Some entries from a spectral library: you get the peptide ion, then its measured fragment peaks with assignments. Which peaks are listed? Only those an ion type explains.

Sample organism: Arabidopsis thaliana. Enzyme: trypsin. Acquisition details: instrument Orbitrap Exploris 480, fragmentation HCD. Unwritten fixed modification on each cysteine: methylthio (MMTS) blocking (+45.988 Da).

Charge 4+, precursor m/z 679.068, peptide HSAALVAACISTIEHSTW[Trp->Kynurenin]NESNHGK
129.102,11 = y(1)-H2O
143.082,12 = internal AA
147.113,8 = y(1)
159.092,9 = imm. W
189.088,7 = internal ST
204.135,15 = y(2)
225.099,18 = b(2)
230.114,7 = internal SAA
267.110,9 = internal EH
290.167,26 = b(6)²⁺
292.079,7 = internal AAC
325.685,51 = b(7)²⁺
341.194,20 = y(3)
361.204,37 = b(8)²⁺
367.173,30 = b(4)
452.262,19 = a(5)
462.248,7 = b(5)-H2O
480.258,100 = b(5)
542.268,18 = y(5)
551.335,9 = a(6)
561.316,11 = b(6)-H2O
579.326,100 = b(6)
650.363,90 = b(7)
650.789,28 = y(11)²⁺
671.311,11 = y(6)
706.304,10 = y(12)-H2O²⁺
715.307,14 = y(12)²⁺
721.401,67 = b(8)
771.853,15 = y(13)²⁺
785.355,19 = y(7)
822.375,24 = y(14)²⁺
856.887,32 = y(15)-H2O²⁺
865.892,97 = y(15)²⁺
870.397,41 = b(9)
922.435,25 = y(16)²⁺
975.430,11 = y(8)
988.428,9 = y(17)-NH3²⁺
996.932,34 = y(17)²⁺
1032.450,18 = y(18)²⁺
1067.974,14 = y(19)²⁺
1076.477,15 = y(9)
1146.487,8 = y(10)-NH3
1163.510,41 = y(10)
1300.569,20 = y(11)
1429.611,14 = y(12)
Probability correct: 90%